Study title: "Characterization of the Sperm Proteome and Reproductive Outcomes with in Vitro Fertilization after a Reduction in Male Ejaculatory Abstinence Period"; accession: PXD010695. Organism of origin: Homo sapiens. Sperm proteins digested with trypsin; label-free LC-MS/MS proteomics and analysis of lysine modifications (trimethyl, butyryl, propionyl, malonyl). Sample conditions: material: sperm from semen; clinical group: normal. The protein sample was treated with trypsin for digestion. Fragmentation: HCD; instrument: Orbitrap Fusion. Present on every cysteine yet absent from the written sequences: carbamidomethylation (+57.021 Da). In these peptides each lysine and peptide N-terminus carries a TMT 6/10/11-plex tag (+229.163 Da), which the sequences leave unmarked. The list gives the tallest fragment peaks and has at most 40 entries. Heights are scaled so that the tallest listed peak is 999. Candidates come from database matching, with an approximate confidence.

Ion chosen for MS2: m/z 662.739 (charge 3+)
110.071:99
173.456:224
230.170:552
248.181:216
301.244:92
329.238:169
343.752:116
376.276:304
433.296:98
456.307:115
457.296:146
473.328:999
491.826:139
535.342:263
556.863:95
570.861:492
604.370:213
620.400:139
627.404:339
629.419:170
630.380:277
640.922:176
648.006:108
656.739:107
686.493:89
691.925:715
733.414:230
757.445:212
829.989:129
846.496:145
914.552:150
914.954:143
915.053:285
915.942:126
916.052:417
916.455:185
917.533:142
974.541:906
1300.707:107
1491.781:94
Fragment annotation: [(376.28, "y1+"), (473.33, "y2+"), (604.37, "y3+"), (733.41, "y4+"), (846.50, "y5+"), (917.53, "y6+"), (1300.71, "y10+"), (329.24, "b1+"), (686.49, "b2+"), (343.75, "b2++"), (456.31, "b4++"), (491.83, "b5++"), (535.34, "b6++"), (570.86, "b7++"), (627.40, "b8++"), (691.93, "b9++"), (757.45, "b10++"), (301.24, "a1+"), (656.74, "parent-H2O+++"), (230.17, "whole tag")]
Putative IDs:
- VKPQASALEMPK (0.99)
Modifications: only the fixed ones
Formula: C81[13C]12H159N18[15N]3O23S
Calculated mass: 1985.1952 Da
Cleavages seen: 10 of 11
Source protein: Ethanolamine kinase 2 (ETNK2, Q9NVF9)
Residues: 375-386
Taxon: Homo sapiens
Neutral mass: 1985.195 Da
Residues the ladder does not order: P3-Q4